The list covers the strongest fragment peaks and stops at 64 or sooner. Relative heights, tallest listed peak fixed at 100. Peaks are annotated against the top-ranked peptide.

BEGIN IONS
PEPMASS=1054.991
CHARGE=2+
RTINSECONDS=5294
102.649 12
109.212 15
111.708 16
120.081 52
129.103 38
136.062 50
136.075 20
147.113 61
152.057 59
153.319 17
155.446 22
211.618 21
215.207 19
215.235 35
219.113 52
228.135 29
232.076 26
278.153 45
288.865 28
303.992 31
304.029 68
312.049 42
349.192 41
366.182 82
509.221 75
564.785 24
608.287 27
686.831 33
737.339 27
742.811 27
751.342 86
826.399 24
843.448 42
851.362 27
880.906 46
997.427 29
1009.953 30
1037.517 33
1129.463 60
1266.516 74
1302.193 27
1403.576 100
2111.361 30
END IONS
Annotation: Imm-F (120.081), y1-H2O (129.103), Imm-Y (136.075), y1 (147.113), b2 (219.113), LN internal (228.135), C[Carbamidomethyl]A internal (232.076), y2 (278.153), y3 (349.192), b3 (366.182), y4 (509.221), y5 (608.287), b11^2 (686.831), y6 (737.339), b12^2 (751.342), b7 (843.448), y7 (851.362), b14^2 (880.906), y9 (1129.463), y10 (1266.516), y11 (1403.576)
Suggested sequence: AFFLNIHHYDNEVC[Carbamidomethyl]AMK
Reliability: 99%
Lower-ranked matches: n/a
Modified residues: carbamidomethylation on C14 | Molecular formula: C95H137N25O26S2 | Calculated monoisotopic mass: 2107.9608 Da | Intensity explained: 61% | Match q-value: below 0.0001 | Precursor neutral mass: 2107.967 Da

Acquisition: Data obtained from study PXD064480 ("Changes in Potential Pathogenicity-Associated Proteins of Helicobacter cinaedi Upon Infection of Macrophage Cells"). The sample was sourced from Helicobacter cinaedi CCUG 18818 = ATCC BAA-847. Experimental condition: strain: ATCC BAA-847. The proteins had been digested by trypsin. MS instrument: Q Exactive HF.